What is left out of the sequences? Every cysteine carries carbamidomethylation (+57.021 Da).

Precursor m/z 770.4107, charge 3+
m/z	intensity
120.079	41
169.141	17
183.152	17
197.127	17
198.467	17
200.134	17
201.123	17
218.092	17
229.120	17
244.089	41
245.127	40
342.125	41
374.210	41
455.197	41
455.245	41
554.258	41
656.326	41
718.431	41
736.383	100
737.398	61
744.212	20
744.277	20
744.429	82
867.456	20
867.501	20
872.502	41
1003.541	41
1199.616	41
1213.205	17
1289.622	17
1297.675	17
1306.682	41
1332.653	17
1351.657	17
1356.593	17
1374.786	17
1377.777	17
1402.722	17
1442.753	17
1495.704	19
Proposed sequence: DPEIVSILQDPVMQGILSQAR (strong)
Cleavages seen: 6 of 20
Residues whose order the peaks leave open: D1-E3, I4-L8, Q9-V12, G15-S18, Q19-R21
Peak identities: 374.21 = y(3)+ +QAR | 744.43 = y(7)+ | 872.50 = y(8)+ +Q | 1003.54 = y(9)+ +M | 1442.75 = y(13)+ | 342.13 = b(3)+ +DPE | 1306.68 = b(12)+ | 1297.68 = y(12)-NH3+ | 736.38 = b(7)-H2O+

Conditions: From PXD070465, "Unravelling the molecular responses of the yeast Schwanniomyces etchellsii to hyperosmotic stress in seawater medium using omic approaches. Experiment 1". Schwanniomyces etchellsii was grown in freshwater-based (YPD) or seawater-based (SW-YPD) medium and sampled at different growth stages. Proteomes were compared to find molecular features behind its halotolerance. Recorded for this sample: organism: Schwanniomyces etchellsii; strain: CECT 11406; material: yeast cells. Protease for the digest: trypsin. Which instrument? TripleTOF 6600+.